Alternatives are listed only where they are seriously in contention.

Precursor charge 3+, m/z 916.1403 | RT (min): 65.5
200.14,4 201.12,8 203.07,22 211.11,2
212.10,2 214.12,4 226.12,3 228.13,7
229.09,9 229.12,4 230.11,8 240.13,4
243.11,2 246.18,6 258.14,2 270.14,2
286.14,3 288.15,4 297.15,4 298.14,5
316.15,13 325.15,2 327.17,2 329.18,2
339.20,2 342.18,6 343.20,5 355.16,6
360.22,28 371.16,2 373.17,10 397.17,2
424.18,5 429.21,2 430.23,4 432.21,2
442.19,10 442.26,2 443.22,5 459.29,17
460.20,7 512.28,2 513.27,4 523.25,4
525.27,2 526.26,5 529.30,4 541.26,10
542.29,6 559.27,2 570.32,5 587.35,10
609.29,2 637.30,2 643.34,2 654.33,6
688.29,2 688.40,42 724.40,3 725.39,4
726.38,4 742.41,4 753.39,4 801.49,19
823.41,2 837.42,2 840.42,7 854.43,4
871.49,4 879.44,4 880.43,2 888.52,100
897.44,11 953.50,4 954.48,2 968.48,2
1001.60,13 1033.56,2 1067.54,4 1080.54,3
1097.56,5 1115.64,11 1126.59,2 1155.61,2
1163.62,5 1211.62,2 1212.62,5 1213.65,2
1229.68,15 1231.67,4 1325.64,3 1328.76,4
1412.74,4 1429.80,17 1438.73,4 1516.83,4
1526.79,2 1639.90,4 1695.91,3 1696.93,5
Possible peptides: none found
Observed mass: 2745.399 Da

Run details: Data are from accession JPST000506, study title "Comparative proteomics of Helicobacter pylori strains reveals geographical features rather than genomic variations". The protein sample was treated with trypsin for digestion.